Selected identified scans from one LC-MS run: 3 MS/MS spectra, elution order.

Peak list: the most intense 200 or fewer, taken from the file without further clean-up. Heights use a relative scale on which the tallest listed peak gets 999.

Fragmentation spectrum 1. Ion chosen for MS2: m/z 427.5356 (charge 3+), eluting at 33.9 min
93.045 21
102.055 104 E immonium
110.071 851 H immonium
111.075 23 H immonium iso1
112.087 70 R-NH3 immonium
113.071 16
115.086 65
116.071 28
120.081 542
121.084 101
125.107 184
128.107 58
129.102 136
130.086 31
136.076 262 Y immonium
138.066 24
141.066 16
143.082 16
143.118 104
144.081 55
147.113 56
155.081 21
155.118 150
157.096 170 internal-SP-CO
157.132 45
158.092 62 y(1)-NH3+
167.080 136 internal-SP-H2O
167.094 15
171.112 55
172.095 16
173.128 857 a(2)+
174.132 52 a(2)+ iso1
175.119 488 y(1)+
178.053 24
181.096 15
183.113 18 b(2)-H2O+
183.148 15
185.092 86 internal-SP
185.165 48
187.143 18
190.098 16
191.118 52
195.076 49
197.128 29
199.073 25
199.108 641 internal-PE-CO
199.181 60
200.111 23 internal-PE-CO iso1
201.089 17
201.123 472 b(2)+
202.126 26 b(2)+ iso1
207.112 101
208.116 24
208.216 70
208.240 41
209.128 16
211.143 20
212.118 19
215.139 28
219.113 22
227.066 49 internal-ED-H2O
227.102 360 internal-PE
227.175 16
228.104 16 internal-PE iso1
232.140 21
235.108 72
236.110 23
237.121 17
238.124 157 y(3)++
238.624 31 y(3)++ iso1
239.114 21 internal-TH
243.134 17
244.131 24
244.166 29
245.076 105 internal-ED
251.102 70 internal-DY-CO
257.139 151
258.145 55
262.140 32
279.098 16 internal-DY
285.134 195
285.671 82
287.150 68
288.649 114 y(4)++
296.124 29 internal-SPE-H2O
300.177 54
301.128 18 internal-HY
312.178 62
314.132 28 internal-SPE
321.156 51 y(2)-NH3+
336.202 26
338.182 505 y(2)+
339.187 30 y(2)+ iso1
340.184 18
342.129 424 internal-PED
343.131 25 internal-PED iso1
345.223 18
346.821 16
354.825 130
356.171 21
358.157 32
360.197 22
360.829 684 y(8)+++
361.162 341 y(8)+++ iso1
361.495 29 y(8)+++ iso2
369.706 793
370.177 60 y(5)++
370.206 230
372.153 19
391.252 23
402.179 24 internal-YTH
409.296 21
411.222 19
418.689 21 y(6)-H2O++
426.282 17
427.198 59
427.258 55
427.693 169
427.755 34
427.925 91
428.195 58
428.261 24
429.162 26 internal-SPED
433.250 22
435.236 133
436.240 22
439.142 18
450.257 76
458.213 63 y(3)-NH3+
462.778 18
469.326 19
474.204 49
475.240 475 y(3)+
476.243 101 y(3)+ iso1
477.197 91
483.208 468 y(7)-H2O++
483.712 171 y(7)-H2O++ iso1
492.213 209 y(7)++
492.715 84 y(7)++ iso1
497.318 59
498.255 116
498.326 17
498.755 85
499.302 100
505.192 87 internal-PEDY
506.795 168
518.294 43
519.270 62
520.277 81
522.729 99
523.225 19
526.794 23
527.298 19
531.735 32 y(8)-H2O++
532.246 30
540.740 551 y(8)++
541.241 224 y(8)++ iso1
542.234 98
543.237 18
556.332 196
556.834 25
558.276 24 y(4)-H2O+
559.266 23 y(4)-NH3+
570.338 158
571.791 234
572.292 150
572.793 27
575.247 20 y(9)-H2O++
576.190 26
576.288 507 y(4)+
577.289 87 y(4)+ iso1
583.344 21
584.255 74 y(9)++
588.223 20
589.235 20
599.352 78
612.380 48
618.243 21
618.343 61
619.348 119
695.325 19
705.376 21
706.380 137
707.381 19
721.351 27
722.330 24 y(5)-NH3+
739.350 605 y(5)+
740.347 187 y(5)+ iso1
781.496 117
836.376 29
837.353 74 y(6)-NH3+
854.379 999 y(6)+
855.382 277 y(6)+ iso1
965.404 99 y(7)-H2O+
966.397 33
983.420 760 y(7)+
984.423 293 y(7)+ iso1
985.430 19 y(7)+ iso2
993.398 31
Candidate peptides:
1. LSPEDYTHYR, probability 99%
Mods: none
Calculated monoisotopic mass: 1279.5833 Da
Bonds covered: 9 of 9

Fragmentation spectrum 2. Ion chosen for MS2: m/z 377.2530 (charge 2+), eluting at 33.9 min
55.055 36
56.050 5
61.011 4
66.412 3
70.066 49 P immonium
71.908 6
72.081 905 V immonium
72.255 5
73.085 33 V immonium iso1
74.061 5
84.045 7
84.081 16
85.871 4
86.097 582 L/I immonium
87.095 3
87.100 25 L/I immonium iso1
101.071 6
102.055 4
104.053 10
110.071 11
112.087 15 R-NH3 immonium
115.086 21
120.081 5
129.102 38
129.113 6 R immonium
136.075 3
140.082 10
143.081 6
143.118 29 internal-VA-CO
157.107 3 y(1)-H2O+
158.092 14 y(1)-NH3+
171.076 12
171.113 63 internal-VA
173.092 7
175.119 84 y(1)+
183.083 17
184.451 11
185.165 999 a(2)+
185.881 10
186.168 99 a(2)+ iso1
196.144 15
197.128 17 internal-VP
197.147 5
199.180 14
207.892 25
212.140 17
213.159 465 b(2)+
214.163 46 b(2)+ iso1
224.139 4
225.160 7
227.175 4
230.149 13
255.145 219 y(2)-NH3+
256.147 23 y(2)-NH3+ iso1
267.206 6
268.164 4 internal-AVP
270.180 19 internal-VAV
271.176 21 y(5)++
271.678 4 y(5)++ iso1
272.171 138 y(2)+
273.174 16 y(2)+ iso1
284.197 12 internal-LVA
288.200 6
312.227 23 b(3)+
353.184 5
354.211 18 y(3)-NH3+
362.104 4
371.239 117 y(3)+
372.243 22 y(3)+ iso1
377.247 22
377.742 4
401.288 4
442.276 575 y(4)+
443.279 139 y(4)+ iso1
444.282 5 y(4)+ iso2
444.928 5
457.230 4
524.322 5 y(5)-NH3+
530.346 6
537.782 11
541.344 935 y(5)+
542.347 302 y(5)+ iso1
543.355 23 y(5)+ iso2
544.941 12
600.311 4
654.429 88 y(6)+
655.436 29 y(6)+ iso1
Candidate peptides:
1. VLVAVPR, probability 99%
Mods: none
Calculated monoisotopic mass: 752.4909 Da
Bonds covered: 6 of 6

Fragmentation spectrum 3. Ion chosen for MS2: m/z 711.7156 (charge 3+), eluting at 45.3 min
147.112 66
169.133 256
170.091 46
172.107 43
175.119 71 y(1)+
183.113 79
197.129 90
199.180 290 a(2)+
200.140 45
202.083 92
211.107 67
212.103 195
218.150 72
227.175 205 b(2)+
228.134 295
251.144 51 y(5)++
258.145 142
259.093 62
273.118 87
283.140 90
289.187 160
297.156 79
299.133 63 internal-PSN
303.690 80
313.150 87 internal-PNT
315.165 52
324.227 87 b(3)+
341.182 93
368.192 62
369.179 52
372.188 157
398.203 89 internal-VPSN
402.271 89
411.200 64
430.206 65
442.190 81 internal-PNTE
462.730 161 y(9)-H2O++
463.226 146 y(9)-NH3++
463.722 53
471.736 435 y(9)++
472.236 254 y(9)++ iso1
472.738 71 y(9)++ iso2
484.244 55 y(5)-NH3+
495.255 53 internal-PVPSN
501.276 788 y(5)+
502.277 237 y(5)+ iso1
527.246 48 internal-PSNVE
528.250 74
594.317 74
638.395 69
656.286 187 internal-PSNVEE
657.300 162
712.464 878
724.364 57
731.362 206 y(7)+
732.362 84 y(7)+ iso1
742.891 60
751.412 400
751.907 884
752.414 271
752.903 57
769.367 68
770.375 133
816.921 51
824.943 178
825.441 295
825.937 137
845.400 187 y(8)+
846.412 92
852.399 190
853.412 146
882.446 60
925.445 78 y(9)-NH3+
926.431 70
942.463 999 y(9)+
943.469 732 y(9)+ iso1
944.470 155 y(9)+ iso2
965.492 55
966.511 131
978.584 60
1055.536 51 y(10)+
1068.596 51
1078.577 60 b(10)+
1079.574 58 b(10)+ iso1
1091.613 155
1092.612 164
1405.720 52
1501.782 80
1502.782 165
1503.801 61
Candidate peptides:
1. LLPVPSNVEEIPNTEPGATR, probability 90%
Mods: none
Calculated monoisotopic mass: 2132.1113 Da
Bonds covered: 8 of 19
Probably mixed in: INSAVFPGQQGGPLEHVIAAK (3+), giving y(1)+ at 147.112; y(2)+ at 218.150; b(2)+ at 228.134; y(3)+ at 289.187; b(3)+ at 315.165; y(4)+ at 402.271; y(6)+ at 638.395; y(11)+ at 1091.613

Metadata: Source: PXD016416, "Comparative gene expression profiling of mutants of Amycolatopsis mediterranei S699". Sample source (organism): Amycolatopsis mediterranei S699. Proteome profiling compares wild type Amycolatopsis mediterranei S699 with the mutant DCO#34, which produces 24-desmethylrifamycin B, at 42 h and 96 h of growth to study how rifamycin and its analog are made. A strain that does not produce the analog serves as negative control. Digestion: trypsin. Note that the instrument was Q Exactive.